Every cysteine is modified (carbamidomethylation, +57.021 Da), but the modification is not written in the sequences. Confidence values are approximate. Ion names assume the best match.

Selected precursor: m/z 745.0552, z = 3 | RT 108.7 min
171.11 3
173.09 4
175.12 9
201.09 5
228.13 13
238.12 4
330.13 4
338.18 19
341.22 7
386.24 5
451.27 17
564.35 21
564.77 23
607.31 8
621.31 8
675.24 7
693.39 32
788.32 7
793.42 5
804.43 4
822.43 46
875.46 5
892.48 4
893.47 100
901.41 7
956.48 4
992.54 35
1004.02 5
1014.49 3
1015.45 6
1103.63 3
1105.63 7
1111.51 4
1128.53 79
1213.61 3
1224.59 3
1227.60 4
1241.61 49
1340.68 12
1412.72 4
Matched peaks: y1 +R 175.12; y2 +Y 338.18; y3 +L 451.27; y4 +L 564.35; y5 +E 693.39; y6 +Q[Deamidated] 822.43; y7 +A 893.47; y8 +V 992.54; y9 +I 1105.63; b2 +IN 228.13; b3 +L 341.22; b7 793.42; b8 +Y 956.48; b10 +GD 1128.53; b10^2 564.77; b11 +I 1241.61; b11^2 621.31; b12 +V 1340.68; y6-H2O 804.43; y7-H2O 875.46; b10-NH3 1111.51; b11-NH3 1224.59; a11 1213.61; internal VA 171.11; internal AQ[Deamidated]-CO 173.09; internal AQ[Deamidated] 201.09; internal AQ[Deamidated]E 330.13
Leading candidate: INLLSHDYGDIVAQ[Deamidated]ELLYR - 0.99
PTMs: deamidation on Q14 | Precursor error: +0.5 ppm | Intensity explained: 88% | Cleavages seen: 13 of 18 | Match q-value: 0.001 | From protein: Mesoderm-specific transcript homolog protein (MEST, Q5EB52) | Neutral mass: 2232.144 Da | Residues the ladder does not order: I1-N2, L4-D7, G9-D10

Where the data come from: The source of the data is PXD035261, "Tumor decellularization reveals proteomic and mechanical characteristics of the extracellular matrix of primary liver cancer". The sample comes from Homo sapiens. The study characterizes the extracellular matrix of primary liver cancers (hepatocellular carcinoma and cholangiocarcinoma) by decellularizing tumor and adjacent liver tissue and profiling the matrix proteome, alongside mechanical testing. Tumor and adjacent non-tumor matrix scaffolds from patients were analyzed by label-free proteomics, some with repeat injections. The protease here was trypsin. Run on Orbitrap Fusion Lumos, fragmented with HCD.